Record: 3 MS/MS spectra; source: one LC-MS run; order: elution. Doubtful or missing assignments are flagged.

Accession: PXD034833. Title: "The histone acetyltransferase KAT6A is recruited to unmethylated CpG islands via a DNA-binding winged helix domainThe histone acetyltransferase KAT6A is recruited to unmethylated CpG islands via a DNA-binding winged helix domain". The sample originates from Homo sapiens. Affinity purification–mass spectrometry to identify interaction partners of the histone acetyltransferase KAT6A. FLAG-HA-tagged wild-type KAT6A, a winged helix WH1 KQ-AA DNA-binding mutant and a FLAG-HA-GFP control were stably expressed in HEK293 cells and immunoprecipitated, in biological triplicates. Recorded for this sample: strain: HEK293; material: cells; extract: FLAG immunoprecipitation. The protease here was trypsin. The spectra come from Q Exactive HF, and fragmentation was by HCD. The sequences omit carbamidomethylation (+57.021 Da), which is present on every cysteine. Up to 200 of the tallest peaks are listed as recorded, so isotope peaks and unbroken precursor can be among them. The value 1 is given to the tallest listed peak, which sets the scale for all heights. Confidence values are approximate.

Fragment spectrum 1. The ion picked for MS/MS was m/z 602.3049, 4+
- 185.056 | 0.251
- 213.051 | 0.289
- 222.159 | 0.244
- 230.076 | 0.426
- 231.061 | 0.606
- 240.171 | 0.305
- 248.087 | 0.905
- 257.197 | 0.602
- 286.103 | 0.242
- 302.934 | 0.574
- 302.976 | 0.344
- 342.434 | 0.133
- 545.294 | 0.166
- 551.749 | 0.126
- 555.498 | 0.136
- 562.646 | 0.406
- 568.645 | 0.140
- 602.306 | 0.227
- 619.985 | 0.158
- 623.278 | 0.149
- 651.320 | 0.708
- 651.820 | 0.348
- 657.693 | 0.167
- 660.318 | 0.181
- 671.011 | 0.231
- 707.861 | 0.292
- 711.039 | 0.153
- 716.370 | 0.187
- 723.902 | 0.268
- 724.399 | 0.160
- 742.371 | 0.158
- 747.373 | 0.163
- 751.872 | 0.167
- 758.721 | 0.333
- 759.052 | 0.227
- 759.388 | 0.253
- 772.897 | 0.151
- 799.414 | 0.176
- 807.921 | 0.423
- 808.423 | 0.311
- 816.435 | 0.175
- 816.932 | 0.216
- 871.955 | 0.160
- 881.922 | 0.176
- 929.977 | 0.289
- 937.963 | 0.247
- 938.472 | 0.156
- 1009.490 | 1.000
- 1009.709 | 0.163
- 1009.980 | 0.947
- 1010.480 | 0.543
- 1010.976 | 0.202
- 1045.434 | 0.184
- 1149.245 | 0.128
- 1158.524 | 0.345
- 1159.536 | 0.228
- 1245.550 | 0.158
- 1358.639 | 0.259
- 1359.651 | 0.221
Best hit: KKPSSEERETEISLKDSTLDN [highly likely, 90%]
Formula: C99H168N28O41
Matched intensity: 37%
What each peak is:
y2: 248.087
b11 2+: 651.320
y2-NH3: 231.061
b2: 257.197
y2-H2O: 230.076
b14 2+: 807.921
b11 2+ isotope: 651.820
b20 3+: 758.721
b14 2+ isotope: 808.423
b2-NH3: 240.171
b12 2+: 707.861
b20 3+ 2nd isotope: 759.388
b20 3+ isotope: 759.052
precursor 4+: 602.306
b14-NH3 2+: 799.414
b13-H2O 2+: 742.371
b16 3+: 619.985

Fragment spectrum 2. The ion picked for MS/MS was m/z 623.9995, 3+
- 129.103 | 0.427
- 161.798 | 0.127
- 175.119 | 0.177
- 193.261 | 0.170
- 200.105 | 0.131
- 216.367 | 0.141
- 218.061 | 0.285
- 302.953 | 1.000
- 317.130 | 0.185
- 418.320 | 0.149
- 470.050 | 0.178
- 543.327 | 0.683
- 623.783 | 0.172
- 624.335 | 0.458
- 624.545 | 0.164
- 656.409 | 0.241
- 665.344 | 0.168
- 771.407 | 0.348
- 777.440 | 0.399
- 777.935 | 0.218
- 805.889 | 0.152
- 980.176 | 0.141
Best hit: CGVPKSEAEQKLPLGTR [highly likely, 90%]
Formula: C79H136N24O26S
Matched intensity: 36%
What each peak is:
y5: 543.327
y14 2+: 777.440
b2: 218.061
y6: 656.409
y14 2+ isotope: 777.935
b3: 317.130
y1: 175.119

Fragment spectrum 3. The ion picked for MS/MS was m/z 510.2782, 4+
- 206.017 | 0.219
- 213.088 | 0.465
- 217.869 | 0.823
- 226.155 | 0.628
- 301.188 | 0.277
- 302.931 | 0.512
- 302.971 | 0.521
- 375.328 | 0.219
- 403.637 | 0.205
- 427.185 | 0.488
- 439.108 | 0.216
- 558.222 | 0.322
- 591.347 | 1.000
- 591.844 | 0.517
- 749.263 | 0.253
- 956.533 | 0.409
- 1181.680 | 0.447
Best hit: MPDVDISVPKIEGDLKGPK [about even, 60%]
What each peak is:
y11 2+: 591.347
y2-H2O: 226.155
y11 2+ isotope: 591.844
int(PDVD): 427.185
y11: 1181.680
y9: 956.533
b5: 558.222
y3: 301.188